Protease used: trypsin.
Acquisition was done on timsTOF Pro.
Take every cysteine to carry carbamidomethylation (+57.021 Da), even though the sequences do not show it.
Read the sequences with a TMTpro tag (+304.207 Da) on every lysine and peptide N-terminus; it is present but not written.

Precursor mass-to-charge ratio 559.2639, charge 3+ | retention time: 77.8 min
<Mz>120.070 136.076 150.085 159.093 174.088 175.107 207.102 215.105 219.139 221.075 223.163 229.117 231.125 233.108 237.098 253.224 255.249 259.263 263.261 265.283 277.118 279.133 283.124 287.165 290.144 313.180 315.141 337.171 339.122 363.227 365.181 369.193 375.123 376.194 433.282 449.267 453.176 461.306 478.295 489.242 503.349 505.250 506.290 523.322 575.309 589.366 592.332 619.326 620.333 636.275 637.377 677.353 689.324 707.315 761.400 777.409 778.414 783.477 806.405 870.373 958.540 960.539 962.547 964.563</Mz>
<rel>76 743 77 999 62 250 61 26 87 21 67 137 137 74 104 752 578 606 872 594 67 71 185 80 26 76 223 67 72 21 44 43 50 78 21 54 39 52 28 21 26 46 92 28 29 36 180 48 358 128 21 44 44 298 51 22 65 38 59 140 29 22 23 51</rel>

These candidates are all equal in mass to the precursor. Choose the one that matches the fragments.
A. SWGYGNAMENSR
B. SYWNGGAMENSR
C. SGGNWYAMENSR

Choose C, SGGNWYAMENSR.

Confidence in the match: 99%
Annotation:
- Imm-W, 159.093
- Imm-Y, 136.076
- b4, 620.333
- y6, 707.315
- y7, 870.373
- y5, 636.275
- b3, 506.290
- y3, 376.194
- a5, 778.414
- b5, 806.405
- b2, 449.267
- a3, 478.295